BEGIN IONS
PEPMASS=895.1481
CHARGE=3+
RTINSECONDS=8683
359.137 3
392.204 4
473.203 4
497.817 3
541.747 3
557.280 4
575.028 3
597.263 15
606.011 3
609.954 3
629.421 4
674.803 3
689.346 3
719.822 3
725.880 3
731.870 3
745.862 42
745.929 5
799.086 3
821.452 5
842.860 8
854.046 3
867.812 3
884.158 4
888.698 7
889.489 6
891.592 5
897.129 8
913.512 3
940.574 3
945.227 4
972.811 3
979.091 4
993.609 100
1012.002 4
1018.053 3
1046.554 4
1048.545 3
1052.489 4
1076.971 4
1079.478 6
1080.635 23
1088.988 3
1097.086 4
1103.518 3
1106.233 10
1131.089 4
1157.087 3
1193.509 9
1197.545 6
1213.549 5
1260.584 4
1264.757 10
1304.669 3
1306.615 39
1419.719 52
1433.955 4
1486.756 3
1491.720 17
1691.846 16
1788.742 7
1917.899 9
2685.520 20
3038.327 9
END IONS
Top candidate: GFGGAM[+15.9949]TDAAALNILALSPPAQNLLLK, 0.60
Peak annotations: 889.489 precursor-NH3³⁺ | 993.609 y9 | 1079.478 b12 | 1080.635 y10 | 1193.509 b13 | 1264.757 y12 | 1306.615 b14 | 1419.719 b15

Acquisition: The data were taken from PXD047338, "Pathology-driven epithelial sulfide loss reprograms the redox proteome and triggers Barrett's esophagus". Biological source: Homo sapiens. Recorded for this sample: material: esophageal biopsy. Digestion protease: trypsin. Tandem mass spectra were obtained on timsTOF Pro 2.